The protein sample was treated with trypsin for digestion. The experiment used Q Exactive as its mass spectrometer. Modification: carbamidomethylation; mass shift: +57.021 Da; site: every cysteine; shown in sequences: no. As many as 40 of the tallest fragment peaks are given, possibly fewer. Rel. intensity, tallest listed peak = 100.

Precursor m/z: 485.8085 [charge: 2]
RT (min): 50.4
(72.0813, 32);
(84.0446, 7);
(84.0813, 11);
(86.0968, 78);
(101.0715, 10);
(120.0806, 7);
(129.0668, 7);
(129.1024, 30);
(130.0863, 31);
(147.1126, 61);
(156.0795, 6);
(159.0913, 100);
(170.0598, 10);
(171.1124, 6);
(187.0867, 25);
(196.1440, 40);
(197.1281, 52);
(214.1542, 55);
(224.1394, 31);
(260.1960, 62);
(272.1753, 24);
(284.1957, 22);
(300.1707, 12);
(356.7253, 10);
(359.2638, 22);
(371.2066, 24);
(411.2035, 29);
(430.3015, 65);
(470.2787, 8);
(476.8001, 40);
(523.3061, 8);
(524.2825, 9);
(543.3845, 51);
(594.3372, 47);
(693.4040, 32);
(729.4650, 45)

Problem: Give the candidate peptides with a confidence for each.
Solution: QLWLAVLK (99%)

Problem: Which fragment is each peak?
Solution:
- imm. V, 72.08
- imm. Q-NH3, 84.04
- imm. K-NH3, 84.08
- imm. L/I, 86.10
- a1, 101.07
- y1-H2O, 129.10
- y1-NH3, 130.09
- y1, 147.11
- imm. W, 159.09
- AV internal, 171.11
- a2, 214.15
- b2-H2O, 224.14
- y2, 260.20
- LW-CO internal, 272.18
- LAV internal, 284.20
- LW internal, 300.17
- y6-NH3^2+, 356.73
- y3, 359.26
- WLA internal, 371.21
- b3-NH3, 411.20
- y4, 430.30
- parent-H2O^2+, 476.80
- b4-H2O, 523.31
- b4-NH3, 524.28
- y5, 543.38
- b5-H2O, 594.34
- b6-H2O, 693.40
- y6, 729.47

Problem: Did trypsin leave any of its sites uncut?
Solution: No missed cleavages.

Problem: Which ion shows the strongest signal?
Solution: The peak at m/z 159.0913 is imm. W: the immonium ion of tryptophan.

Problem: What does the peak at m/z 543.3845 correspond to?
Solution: The signal at m/z 543.3845 corresponds to y5, namely the last 5 residues (LAVLK), charge 1+.

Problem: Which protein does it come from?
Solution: Adenylosuccinate lyase (RAM_46505, A0A9R0P7W0), residues 35 to 42.